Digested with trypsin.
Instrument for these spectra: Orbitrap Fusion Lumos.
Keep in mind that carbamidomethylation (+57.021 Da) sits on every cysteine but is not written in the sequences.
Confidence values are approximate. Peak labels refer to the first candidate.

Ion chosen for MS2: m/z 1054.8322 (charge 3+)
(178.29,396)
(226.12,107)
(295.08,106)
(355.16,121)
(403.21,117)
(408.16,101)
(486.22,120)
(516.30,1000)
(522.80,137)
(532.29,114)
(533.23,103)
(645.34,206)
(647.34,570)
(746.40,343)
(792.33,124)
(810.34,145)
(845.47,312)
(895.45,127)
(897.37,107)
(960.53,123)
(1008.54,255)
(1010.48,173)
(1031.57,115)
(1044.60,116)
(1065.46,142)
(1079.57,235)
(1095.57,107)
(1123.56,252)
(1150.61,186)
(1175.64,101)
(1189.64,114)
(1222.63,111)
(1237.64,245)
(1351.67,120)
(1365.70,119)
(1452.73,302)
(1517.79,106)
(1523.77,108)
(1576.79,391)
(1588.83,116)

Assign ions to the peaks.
{"y4": 516.30, "y5 +M": 647.34, "y6 +V": 746.40, "y7 +V": 845.47, "y8 +Y": 1008.54, "y9 +A": 1079.57, "y10 +A": 1150.61, "y11 +S": 1237.64, "y12 +Q": 1365.70, "y13 +S": 1452.73, "y14 +A": 1523.77, "b2 +M[Oxidation]M[Oxidation]": 295.08, "b3 +L": 408.16, "b7": 810.34, "b8 +S": 897.37, "y15-H2O": 1576.79, "b7-H2O": 792.33, "b10-H2O": 1065.46, "internal QIED": 486.22}

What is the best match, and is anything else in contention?
M[Oxidation]M[Oxidation]LTDSVSSVQIEDAASQSAAYVVMPMRL 99%